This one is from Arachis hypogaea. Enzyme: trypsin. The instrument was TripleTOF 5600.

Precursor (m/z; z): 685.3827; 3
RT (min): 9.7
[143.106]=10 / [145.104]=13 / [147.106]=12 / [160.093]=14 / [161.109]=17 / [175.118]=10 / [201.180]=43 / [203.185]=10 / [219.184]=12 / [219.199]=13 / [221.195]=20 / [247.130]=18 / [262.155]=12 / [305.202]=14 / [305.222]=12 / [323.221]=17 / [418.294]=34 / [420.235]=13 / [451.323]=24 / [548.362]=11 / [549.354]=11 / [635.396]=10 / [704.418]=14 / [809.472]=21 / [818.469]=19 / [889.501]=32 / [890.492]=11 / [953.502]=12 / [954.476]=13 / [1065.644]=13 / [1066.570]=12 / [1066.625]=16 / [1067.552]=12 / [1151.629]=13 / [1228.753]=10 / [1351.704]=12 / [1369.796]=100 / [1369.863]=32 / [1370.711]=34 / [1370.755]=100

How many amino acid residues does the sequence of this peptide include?
Peptide length = 14 residues.

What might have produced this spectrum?
[iTRAQ8plex]-IASQNAENLSSSPK[iTRAQ8plex]
Probability correct: 0.99

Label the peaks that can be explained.
418.294 b1+, 451.323 y1+, 548.362 y2+, 635.396 y3+, 704.418 b4+, 809.472 y5+, 818.469 b5+, 889.501 b6+

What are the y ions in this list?
y1, y2, y3 and y5.

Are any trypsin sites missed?
Zero.

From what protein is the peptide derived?
MI domain-containing protein (Ahy_B01g054119, A0A445ATC1), residues 18 to 31 (other genes whose proteins hold it: 1).